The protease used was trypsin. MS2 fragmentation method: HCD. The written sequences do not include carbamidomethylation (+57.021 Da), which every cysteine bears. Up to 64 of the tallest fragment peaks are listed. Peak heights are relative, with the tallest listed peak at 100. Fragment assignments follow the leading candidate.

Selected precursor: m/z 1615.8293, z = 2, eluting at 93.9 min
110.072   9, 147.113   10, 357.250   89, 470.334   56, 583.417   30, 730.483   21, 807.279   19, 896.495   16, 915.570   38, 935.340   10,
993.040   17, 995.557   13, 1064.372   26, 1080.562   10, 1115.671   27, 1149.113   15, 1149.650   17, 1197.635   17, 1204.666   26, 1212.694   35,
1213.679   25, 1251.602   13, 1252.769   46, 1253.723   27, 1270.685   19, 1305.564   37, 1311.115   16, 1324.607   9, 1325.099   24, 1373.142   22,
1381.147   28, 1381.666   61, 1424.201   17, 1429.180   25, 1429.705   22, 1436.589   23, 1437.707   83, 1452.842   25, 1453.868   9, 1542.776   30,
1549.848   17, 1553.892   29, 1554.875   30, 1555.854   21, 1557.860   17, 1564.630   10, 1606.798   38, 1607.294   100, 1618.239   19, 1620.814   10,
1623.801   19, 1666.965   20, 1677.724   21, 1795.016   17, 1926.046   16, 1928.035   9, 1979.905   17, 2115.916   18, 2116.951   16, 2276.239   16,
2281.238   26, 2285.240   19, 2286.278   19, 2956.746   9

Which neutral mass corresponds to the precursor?
Neutral mass: 3229.644 Da; formula: (m/z − 1.00728) × 2.

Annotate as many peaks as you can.
110.072 (imm. H) | 147.113 (y1) | 357.250 (y3) | 470.334 (y4) | 583.417 (y5) | 730.483 (y6) | 807.279 (b7) | 915.570 (y8) | 935.340 (b8) | 1064.372 (b9) | 1115.671 (y10) | 1212.694 (y21²⁺) | 1305.564 (b11) | 1324.607 (b23²⁺) | 1325.099 (b23²⁺ isotope) | 1381.147 (b24²⁺) | 1429.180 (b25-NH3²⁺) | 1436.589 (b12) | 1437.707 (b25²⁺) | 1452.842 (y13) | 1542.776 (b27²⁺) | 1553.892 (y14) | 1606.798 (p-H2O²⁺) | 1607.294 (p-NH3²⁺) | 1666.965 (y15) | 1677.724 (b14) | 1795.016 (y16)

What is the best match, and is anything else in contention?
ACTTEEDQEKLMQITSLHSLNAFLLPIK [high, 99%]

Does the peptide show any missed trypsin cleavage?
1, C-terminal to K10.

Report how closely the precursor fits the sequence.
The m/z calculates to 1615.8254, so the error is +2.4 ppm.

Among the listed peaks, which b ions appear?
b7, b8, b9, b11, b12, b14, b23, b24, b25 and b27.